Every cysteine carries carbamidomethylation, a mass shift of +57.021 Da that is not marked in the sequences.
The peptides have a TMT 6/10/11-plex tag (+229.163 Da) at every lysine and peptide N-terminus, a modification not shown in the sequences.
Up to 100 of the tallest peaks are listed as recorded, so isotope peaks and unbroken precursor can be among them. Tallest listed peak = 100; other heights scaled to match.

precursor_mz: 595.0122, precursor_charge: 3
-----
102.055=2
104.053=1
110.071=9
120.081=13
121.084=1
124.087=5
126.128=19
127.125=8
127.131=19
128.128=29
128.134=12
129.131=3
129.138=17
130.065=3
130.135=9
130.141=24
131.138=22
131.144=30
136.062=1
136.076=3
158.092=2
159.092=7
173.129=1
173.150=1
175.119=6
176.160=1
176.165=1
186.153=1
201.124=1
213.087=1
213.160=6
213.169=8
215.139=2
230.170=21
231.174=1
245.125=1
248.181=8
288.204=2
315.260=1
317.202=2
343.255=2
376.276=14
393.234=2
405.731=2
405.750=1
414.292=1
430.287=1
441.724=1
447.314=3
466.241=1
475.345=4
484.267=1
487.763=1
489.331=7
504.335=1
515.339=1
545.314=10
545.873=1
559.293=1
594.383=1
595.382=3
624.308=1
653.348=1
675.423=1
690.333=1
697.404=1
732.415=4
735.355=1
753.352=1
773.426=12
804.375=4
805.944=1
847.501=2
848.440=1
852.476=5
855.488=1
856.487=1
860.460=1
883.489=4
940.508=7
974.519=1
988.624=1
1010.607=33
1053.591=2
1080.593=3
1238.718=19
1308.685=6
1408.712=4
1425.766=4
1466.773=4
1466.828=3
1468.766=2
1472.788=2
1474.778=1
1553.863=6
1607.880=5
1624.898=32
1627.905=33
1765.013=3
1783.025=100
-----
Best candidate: SLDLDSIIAEVK with a sodium ion in place of a proton (+21.982 Da); the site is not settled
Probability: 90%
Protein match: Keratin, type II cytoskeletal 1 (KRT1, P04264)
Protein positions: 344-355
Fragment ions:
376.276  y1
475.345  y2
697.404  y4
405.750  y5^2
1010.607  y7
1238.718  y9
1466.828  y11
317.202  b1
430.287  b2
545.314  b3
773.426  b5
860.460  b6
1308.685  b10
1783.025  precursor
230.170  cleaved tag
126.128  tag reporter
127.125  tag reporter
127.131  tag reporter
128.128  tag reporter
128.134  tag reporter
129.131  tag reporter
129.138  tag reporter
130.135  tag reporter
130.141  tag reporter
131.138  tag reporter
131.144  tag reporter
231.174  cleaved tag isotope

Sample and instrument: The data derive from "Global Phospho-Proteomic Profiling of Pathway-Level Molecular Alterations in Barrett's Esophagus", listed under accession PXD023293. The sample analysed here came from Homo sapiens. Sample details: material: esophageal biopsy; multiplexed: Barrett's esophagus, paired adjacent normal and non-Barrett's control biopsies. Protease: trypsin. MS/MS acquired on Q Exactive HF-X. These are deconvoluted peaks, so an ion of higher charge, the precursor included, can appear at its 1+ m/z.